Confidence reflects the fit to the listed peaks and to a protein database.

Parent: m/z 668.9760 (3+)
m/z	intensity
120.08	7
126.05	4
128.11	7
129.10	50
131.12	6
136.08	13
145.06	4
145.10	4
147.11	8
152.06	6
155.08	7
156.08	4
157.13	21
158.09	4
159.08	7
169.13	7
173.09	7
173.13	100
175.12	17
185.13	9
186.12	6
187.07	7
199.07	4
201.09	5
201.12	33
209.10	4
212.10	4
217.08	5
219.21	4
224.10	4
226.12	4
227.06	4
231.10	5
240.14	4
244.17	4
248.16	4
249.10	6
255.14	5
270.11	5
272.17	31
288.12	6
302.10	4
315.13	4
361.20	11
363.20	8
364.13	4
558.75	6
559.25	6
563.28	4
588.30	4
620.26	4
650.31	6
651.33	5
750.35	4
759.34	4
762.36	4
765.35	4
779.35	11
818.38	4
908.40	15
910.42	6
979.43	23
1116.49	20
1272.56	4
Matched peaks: 175.12 [y1 +R] | 363.20 [y3 +ST] | 563.28 [y5 +AE] | 650.31 [y6 +S] | 779.35 [y7 +E] | 908.40 [y8 +E] | 979.43 [y9 +A] | 1116.49 [y10 +H] | 558.75 [y10++] | 759.34 [y15++] | 201.12 [b2 +SI] | 158.09 [y1-NH3] | 173.13 [a2] | 244.17 [a3] | 145.06 [int(SG)] | 145.10 [int(AT-CO)] | 155.08 [int(AT-H2O)] | 157.13 [int(IA-CO)] | 159.08 [int(AS)] | 173.09 [int(AT)] | 185.13 [int(IA)] | 187.07 [int(DA)] | 199.07 [int(TD-H2O)] | 201.09 [int(AE)] | 209.10 [int(HA)] | 217.08 [int(TD)] | 270.11 [int(ATD-H2O)] | 288.12 [int(ATD)] | 559.25 [y10++ 13C]
Possible identities:
1. SIATDASSGVHAEESAESTR - 99%
Monoisotopic mass: 2003.9032 Da | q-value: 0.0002 | Neutral mass: 2003.906 Da | Order taken from the database: S1-I2, A3-D5, A6-V10, A16-E17, S18-T19

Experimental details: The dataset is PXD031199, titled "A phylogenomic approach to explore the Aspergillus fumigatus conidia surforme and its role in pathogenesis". Sample details: material: conidial surface peptides (trypsin shaving); medium: potato dextrose agar. Proteins were subjected to digestion with trypsin. Instrument of acquisition: Q Exactive HF.